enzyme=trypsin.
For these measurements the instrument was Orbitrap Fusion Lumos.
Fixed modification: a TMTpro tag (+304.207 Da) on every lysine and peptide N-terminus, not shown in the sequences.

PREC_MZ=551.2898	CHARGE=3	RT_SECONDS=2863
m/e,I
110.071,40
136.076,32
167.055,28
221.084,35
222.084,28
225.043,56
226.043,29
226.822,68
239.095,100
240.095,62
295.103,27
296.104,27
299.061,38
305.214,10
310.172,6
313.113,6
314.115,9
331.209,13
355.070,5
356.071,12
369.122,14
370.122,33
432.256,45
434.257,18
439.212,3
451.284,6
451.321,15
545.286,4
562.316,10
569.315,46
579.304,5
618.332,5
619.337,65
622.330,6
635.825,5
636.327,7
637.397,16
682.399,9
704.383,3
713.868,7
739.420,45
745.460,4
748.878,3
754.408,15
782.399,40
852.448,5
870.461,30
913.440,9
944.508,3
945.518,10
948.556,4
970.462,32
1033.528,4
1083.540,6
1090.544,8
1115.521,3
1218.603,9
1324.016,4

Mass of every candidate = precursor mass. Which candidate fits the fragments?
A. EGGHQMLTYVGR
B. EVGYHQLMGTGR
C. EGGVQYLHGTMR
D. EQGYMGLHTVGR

Candidate D. Totals of matched b and y ions: 3 for A, 2 for B, 2 for C and 16 for D.

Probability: 99%
Identified fragments: 110.071 imm. H, 136.076 imm. Y, 305.214 cleaved tag, 331.209 y3, 432.256 y4, 434.257 b1, 439.212 internal MGLH, 545.286 parent-H2O+++, 562.316 b2, 569.315 y5, 619.337 b3, 682.399 y6, 739.420 y7, 754.408 a4, 782.399 b4, 852.448 y8-H2O, 870.461 y8, 913.440 b5, 970.462 b6, 1033.528 y9, 1083.540 b7, 1090.544 y10, 1218.603 y11